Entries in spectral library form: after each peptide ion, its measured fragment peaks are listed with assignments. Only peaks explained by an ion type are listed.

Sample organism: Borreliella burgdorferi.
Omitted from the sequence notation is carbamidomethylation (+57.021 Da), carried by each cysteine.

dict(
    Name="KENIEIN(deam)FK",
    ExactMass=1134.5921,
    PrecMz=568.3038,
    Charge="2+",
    peak_list=[
    (84.044, 2, "immonium E-H2O"),
    (84.081, 22, "immonium K-NH3"),
    (86.096, 4, "immonium L/I"),
    (101.107, 2, "a1"),
    (102.055, 6, "immonium E"),
    (120.081, 12, "immonium F"),
    (129.102, 100, "y1-H2O"),
    (130.086, 15, "y1-NH3"),
    (147.113, 28, "y1"),
    (240.134, 2, "b2-H2O"),
    (258.145, 2, "b2"),
    (276.171, 6, "y2-H2O"),
    (277.156, 2, "y2-NH3"),
    (294.182, 46, "y2"),
    (421.717, 7, "b7 2+"),
    (522.293, 16, "y4"),
    (559.299, 7, "parent-H2O 2+"),
    (596.304, 3, "b5-H2O"),
    (614.315, 9, "b5"),
    (814.433, 6, "a7"),
    (824.416, 5, "b7-H2O"),
    (842.426, 34, "b7"),
    (989.495, 8, "b8"),
    (1007.501, 3, "y8")
]
)
P(correct): 99%

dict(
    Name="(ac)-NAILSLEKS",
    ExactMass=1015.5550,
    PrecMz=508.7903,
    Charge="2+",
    peak_list=[
    (84.045, 1, "immonium E-H2O"),
    (84.081, 100, "immonium K-NH3"),
    (86.097, 12, "immonium L/I"),
    (101.108, 2, "immonium K"),
    (102.055, 3, "immonium E"),
    (216.135, 6, "y2-H2O"),
    (234.145, 27, "y2"),
    (345.178, 10, "y3-H2O"),
    (363.189, 9, "y3"),
    (458.262, 2, "y4-H2O"),
    (476.273, 13, "y4"),
    (499.783, 2, "parent-H2O 2+"),
    (676.390, 8, "y6")
]
)
P(correct): 90%